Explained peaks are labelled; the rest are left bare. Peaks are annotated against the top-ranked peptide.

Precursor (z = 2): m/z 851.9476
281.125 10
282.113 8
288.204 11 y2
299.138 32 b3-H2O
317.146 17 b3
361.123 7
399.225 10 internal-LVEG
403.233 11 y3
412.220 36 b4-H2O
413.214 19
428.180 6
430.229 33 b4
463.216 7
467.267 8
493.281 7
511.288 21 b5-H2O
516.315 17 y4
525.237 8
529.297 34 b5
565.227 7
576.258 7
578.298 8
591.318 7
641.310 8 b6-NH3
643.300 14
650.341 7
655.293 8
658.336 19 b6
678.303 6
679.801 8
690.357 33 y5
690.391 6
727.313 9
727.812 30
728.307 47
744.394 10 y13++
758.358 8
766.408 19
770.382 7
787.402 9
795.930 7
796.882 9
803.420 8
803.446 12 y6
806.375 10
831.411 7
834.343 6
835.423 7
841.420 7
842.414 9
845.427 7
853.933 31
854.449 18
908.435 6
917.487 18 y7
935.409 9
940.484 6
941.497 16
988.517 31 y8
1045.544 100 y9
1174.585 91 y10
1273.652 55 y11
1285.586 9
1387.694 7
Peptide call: NTTLVEGANLC[Propionamide]LDLR
How sure: 99%
Modified residues: propionamide on C11
Theoretical neutral mass: 1701.8720 Da
Intensity explained: 56%
Backbone bonds with an ion: 12 of 14
Source protein: Neuronal membrane glycoprotein M6-a (GPM6A, P51674)
Organism: Homo sapiens
Measured neutral mass: 1701.881 Da
Residues the ladder does not order: N1-T2, L14-R15

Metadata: Species of origin: Homo sapiens. Recorded for this sample: material: cerebral cortex; clinical group: chronic traumatic encephalopathy; extract: sarkosyl-insoluble fraction. Protease for the digest: trypsin. Instrument | timsTOF Pro.